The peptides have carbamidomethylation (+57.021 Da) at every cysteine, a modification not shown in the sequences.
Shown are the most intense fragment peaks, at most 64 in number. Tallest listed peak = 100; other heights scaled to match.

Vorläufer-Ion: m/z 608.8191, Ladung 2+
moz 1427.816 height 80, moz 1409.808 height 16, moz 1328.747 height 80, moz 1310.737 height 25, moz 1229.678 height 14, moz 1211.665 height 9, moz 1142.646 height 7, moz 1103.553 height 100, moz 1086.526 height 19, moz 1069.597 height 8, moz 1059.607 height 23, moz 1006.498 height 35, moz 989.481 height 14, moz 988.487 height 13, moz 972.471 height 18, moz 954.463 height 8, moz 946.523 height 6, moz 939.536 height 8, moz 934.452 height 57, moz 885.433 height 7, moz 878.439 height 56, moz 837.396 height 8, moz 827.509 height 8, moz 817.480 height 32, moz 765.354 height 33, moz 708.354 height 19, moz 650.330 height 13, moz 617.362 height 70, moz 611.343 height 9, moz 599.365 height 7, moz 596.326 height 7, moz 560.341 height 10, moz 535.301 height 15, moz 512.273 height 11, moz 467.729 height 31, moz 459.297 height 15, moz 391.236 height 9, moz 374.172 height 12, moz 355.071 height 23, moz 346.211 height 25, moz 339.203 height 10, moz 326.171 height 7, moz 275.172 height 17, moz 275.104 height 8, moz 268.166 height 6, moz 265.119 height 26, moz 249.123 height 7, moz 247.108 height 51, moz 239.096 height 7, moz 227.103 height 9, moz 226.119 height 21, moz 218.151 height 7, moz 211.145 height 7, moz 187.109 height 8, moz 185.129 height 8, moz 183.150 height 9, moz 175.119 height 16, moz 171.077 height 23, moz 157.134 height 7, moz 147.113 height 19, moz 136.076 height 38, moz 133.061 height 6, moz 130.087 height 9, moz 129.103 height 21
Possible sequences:
* LPQLDDAFAAR (confidence 99%)
PTMs: none; Chemical formula: C54H85N15O17; Mass error: -0.9 ppm; Bonds covered: 7 of 10; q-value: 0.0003; Measured neutral mass: 1215.624 Da; Order not shown by the fragments: A7-A10
Labelled peaks: 175.119 is y1; 535.301 is y5; 650.330 is y6; 765.354 is y7; 878.439 is y8; 1006.498 is y9; 1103.553 is y10; 211.145 is b2; 339.203 is b3; 374.172 is y7-H2O 2+; 988.487 is y9-H2O; 1086.526 is y10-NH3; 954.463 is b9-NH3; 183.150 is a2

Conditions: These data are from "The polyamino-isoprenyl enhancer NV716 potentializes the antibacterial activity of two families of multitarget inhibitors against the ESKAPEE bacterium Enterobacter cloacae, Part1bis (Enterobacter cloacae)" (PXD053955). The biological material was derived from Enterobacter cloacae. Experimental condition: strain: ATCC 23355; material: cell lysate; extract: streptavidin enrichment of click-labelled proteins. The peptides come from proteins digested with trypsin. Data acquired on Q Exactive Plus. Peaks come from MaxQuant's processed lists, in which most multiply charged fragments are given as 1+.